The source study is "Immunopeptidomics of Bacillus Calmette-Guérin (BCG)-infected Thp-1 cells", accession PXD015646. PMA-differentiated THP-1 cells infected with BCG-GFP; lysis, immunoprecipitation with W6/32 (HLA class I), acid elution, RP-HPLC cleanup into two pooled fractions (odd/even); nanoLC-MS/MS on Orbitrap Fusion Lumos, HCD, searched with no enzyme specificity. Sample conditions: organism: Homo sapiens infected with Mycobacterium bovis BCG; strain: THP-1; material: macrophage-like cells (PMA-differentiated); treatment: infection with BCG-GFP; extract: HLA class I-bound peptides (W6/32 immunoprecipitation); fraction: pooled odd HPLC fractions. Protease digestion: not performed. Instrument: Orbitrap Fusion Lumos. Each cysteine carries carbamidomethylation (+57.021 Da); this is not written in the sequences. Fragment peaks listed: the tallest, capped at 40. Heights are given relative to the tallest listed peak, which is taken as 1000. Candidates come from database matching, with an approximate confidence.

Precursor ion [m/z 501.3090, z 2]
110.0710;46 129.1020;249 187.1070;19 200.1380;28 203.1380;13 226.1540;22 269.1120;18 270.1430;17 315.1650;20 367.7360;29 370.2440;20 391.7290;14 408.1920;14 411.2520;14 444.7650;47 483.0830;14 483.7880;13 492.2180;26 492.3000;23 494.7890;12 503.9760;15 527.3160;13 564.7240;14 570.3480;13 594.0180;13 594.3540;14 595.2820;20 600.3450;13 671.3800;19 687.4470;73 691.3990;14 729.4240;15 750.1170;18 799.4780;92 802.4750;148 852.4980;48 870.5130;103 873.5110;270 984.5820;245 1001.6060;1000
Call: KADSRLKAL (confidence 99%)
Chemical formula: C43H80N14O13
Matched intensity: 66%
Bond coverage: 6 of 8
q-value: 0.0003
Measured neutral mass: 1000.603 Da
Labelled peaks: 203.1380: y2, 687.4470: y6, 802.4750: y7, 873.5110: y8, 200.1380: b2, 315.1650: b3, 671.3800: b6, 799.4780: b7, 870.5130: b8, 391.7290: b7-NH3++, 852.4980: b8-H2O, 492.3000: precursor-H2O++, 1001.6060: precursor